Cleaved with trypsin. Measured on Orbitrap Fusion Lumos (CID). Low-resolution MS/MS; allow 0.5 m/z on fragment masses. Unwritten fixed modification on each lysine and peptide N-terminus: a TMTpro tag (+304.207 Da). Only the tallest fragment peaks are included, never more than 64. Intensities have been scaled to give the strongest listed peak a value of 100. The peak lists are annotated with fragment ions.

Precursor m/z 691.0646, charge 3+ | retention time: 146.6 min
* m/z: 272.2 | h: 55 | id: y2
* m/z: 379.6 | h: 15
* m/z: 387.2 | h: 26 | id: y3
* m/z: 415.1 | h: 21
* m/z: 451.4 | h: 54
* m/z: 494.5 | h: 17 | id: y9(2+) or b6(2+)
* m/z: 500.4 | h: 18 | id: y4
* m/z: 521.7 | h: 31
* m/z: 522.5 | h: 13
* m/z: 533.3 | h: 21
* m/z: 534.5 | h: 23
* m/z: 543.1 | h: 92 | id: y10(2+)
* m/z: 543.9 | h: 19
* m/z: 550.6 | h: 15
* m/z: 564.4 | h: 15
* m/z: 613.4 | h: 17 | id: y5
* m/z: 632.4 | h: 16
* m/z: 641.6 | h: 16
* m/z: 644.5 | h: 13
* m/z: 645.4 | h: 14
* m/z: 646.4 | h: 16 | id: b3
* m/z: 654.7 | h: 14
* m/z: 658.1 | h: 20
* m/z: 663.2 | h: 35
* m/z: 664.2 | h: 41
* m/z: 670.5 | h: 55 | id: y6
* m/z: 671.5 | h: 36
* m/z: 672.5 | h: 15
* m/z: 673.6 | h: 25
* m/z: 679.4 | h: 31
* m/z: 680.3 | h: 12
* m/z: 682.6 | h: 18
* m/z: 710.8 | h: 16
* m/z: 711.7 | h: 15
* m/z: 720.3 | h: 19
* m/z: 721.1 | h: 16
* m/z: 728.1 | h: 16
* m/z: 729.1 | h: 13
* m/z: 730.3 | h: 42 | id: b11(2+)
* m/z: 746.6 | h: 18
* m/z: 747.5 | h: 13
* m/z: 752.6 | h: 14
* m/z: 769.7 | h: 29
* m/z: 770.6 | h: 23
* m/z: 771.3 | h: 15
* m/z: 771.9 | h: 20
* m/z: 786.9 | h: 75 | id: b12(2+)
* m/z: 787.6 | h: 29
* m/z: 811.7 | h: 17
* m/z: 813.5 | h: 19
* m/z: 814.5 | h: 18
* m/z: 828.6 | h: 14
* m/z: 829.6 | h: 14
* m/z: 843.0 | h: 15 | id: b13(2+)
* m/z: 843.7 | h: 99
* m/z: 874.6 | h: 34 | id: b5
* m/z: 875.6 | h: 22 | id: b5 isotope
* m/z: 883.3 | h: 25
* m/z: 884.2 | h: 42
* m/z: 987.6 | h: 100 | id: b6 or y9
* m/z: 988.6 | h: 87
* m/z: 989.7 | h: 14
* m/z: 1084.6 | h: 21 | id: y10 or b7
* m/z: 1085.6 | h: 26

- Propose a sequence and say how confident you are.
  ILDIDIPMSVGIIDPR (0.99)

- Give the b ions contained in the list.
  b3, b5, b11, b12 and b13.

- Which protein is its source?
  Alpha-globin transcription factor CP2 (TFCP2, Q12800), residues 149 to 164.